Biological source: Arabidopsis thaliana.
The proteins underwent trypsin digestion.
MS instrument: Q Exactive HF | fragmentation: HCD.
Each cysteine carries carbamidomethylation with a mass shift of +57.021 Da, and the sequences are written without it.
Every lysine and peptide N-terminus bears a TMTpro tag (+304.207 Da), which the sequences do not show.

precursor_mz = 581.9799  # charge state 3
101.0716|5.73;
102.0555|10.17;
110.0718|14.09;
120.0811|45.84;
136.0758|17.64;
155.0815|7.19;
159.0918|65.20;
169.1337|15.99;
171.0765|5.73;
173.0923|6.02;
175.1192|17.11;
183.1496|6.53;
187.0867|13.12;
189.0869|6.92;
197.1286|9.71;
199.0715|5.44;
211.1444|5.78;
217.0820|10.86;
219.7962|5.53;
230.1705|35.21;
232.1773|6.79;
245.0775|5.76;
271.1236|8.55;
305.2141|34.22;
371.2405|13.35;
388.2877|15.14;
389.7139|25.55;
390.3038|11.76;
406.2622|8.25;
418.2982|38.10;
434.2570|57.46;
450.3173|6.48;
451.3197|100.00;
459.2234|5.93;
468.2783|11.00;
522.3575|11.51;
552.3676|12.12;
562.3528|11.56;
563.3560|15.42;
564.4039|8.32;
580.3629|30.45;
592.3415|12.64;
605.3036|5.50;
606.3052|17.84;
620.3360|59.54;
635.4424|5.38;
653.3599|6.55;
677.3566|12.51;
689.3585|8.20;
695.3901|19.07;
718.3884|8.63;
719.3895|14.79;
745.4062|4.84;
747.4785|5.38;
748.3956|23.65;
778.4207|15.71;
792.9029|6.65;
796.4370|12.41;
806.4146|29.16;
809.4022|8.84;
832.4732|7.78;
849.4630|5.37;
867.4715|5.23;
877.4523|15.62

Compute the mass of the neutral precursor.
It is 1742.918 Da, since (m/z − 1.00728) × 3 gives that value.

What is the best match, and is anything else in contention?
EWWAATDEK
Assignment confidence: 99%
Other candidates: none close

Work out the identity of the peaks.
- 451.3197: y1+
- 159.0918: Imm-W
- 620.3360: b2+
- 434.2570: b1+
- 305.2141: tag ion
- 580.3629: y2+
- 806.4146: b3+
- 389.7139: y4-H2O++
- 695.3901: y3+
- 778.4207: a3+
- 877.4523: b4+
- 592.3415: a2+
- 796.4370: y4+
- 562.3528: y2-H2O+
- 217.0820: int. TD
- 102.0555: Imm-E
- 406.2622: a1+
- 155.0815: int. AT-H2O
- 189.0869: int. TD-CO
- 173.0923: int. AT
- 245.0775: int. DE
- 199.0715: int. TD-H2O
- 849.4630: y5-H2O+
- 867.4715: y5+

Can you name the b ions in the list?
b1, b2, b3 and b4.